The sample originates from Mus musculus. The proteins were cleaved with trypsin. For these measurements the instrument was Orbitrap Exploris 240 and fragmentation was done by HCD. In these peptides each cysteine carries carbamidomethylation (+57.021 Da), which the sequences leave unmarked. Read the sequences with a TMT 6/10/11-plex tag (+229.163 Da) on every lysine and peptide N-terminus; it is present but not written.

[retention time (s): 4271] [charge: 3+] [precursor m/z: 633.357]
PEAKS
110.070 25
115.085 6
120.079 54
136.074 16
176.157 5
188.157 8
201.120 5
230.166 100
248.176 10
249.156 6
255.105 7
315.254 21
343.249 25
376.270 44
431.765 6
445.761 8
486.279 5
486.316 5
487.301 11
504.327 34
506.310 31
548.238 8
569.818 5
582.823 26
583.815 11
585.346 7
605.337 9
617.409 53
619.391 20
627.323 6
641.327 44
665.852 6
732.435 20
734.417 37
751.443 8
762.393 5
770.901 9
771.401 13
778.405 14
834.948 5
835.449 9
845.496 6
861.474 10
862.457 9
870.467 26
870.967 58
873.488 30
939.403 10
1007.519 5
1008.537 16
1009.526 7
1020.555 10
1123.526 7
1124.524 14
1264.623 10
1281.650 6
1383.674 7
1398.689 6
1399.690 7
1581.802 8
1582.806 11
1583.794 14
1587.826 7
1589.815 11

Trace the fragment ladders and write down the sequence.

The precursor's neutral mass is 1897.049 Da, given m/z 633.357 and charge 3+.

With water plus a proton (19.018) as the starting point, the y ladder from the C-terminus reads:
y1 376.270: +357.252 = K(+229.16)
y2 504.327: +128.057 = Q
y3 617.409: +113.082 = L/I
y4 732.435: +115.026 = D
y5 861.474: +129.039 = E
y6 1008.537: +147.063 = F
What is left from the last y ion to MH+: 889.52 = a stretch of undetermined residues

b series | from N-terminus | start H+ (1.007):
b1 343.249: +342.242 = L/I with the terminal +229.16
b2 506.310: +163.061 = Y
b3 619.391: +113.081 = L/I
b4 734.417: +115.026 = D
b ion 1281.650: +547.233 = a stretch of undetermined residues
The whole peptide (MH+ - H2O) lies 598.40 above the last b ion, matching a stretch of undetermined residues

Between the cleavages of b 734.417 and y 1008.537, by the precursor mass: 156.11 = R

The matched peptide is IYIDRFEDLQK, calculated mass 1897.071 Da. The steps do not tell L from I, so the letters chosen there are not shown by the ladders.

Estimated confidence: near certain, 99%
Annotated peaks:
120.079  imm. F
136.074  imm. Y
230.166  whole tag
315.254  a1
343.249  b1
376.270  y1
445.761  b5^2
486.316  y2-H2O
487.301  y2-NH3
504.327  y2
506.310  b2
548.238  int(DRFE)
582.823  y7^2
583.815  b7^2
617.409  y3
619.391  b3
641.327  b8^2
732.435  y4
734.417  b4
778.405  y10^2
861.474  y5
873.488  b5-NH3
1008.537  y6
1020.555  b6-NH3
1264.623  b8-NH3
1281.650  b8